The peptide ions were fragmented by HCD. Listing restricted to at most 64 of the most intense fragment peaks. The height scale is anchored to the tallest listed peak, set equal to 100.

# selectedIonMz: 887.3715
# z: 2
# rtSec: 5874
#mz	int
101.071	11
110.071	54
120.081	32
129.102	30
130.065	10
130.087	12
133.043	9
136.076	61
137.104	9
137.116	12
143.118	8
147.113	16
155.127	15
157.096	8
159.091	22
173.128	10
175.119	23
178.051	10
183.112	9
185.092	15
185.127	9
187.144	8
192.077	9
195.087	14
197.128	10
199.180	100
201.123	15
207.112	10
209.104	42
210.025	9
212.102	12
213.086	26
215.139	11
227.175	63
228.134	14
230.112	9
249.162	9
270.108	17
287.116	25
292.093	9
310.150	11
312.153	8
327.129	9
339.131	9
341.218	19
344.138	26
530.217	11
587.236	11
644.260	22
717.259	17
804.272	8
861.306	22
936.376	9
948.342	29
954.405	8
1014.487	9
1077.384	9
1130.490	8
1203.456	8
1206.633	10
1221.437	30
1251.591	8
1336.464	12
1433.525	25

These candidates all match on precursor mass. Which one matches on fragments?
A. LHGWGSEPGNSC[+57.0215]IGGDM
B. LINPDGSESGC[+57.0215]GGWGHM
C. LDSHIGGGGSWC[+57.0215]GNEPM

Select B (LINPDGSESGC[+57.0215]GGWGHM).

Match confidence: high, 99%
Annotation: immonium H at 110.071, immonium C(cam) at 133.043, immonium W at 159.091, int(PD-CO) at 185.092, int(GH) at 195.087, a2 at 199.180, int(NP) at 212.102, int(PD) at 213.086, b2 at 227.175, int(IN) at 228.134, int(PDG) at 270.108, y2 at 287.116, int(NPD) at 327.129, b3 at 341.218, y3 at 344.138, y4 at 530.217, y5 at 587.236, y6 at 644.260, y14++ at 717.259, y8 at 861.306, y9 at 948.342, y10 at 1077.384, y12 at 1221.437, y13 at 1336.464, y14 at 1433.525